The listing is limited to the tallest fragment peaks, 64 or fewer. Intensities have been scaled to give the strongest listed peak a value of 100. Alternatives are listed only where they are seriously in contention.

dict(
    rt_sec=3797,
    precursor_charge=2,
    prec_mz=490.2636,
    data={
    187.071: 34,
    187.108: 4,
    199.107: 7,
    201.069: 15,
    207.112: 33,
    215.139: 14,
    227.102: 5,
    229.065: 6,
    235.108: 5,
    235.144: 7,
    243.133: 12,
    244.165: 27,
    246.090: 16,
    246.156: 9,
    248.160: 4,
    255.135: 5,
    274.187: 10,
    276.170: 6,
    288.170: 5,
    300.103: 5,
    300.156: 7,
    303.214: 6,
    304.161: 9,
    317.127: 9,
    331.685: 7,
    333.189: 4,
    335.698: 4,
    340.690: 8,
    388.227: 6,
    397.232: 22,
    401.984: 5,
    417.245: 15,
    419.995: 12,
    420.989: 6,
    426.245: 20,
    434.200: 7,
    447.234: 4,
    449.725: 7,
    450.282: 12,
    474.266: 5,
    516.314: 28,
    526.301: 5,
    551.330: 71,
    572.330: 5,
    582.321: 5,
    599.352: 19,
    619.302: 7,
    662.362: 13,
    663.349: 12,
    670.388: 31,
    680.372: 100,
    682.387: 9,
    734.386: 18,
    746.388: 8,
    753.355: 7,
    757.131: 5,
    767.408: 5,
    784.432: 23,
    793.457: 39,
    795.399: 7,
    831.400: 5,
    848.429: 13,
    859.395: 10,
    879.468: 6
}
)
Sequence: DALETFKR [very high]
Chemical formula: C43H70N12O14 | Theoretical neutral mass: 978.5134 Da | Mass error: -0.8 ppm | Bonds covered: 5 of 7 | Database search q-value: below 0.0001 | Order not fixed by the main ion series: D1-A2, K7-R8
Peaks accounted for: 187.071 is b2, 215.139 is int. LE-CO, 243.133 is int. LE, 276.170 is y4^2+, 300.156 is b3, 303.214 is y2, 331.685 is y5-H2O^2+, 340.690 is y5^2+, 388.227 is y6-H2O^2+, 397.232 is y6^2+, 450.282 is y3, 551.330 is y4, 662.362 is y5-H2O, 663.349 is y5-NH3, 680.372 is y5, 793.457 is y6

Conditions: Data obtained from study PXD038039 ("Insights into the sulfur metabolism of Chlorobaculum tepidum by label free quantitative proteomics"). The sample is from Chlorobaculum tepidum TLS. Experimental condition: material: whole cell lysate; time: 40 hours post incubation. Protease: trypsin. Fragmented using HCD.